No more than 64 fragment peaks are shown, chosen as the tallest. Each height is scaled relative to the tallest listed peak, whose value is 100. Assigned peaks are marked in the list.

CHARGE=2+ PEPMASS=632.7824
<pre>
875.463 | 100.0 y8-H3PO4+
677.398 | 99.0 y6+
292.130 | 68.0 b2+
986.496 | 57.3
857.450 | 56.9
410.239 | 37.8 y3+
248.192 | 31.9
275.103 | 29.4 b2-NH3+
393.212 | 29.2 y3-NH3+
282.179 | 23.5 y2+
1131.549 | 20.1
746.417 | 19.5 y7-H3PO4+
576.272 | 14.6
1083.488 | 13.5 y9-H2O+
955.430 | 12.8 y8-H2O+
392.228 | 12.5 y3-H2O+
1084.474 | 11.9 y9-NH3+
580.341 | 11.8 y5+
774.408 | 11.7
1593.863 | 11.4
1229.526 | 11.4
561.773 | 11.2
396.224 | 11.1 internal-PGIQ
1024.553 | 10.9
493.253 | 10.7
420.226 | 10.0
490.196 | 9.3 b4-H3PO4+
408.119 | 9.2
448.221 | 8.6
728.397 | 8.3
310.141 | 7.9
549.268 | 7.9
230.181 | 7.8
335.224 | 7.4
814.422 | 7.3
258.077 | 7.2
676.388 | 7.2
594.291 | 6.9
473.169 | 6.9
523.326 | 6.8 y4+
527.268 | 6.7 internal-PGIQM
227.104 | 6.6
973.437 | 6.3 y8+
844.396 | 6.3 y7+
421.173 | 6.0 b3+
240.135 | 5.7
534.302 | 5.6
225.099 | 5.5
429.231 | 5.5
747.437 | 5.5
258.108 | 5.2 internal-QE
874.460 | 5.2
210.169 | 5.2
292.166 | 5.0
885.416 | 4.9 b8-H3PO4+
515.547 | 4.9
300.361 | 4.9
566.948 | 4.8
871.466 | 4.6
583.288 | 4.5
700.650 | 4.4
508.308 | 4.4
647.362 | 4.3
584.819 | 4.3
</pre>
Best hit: YQES[Phospho]PGIQMK[Label:2H(4)]
Estimated confidence: 99%
Modified residues: phosphorylation on S4 and a SILAC label on K10; Formula: C51H78[2H]4N13O20PS; Error: -0.5 ppm; Backbone bonds with an ion: 7 of 9; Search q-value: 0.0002; Source protein: Probable ATP-dependent RNA helicase DDX20 (DDX20, Q9UHI6); Location: 711-720; Neutral mass: 1263.550 Da

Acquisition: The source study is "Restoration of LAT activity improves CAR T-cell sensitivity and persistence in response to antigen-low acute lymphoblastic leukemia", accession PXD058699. Sampled organism(s): Homo sapiens. The protein sample was treated with trypsin for digestion. Acquisition was done on Q Exactive HF-X. Fragment peaks have been charge-reduced to 1+ wherever their charge could be determined.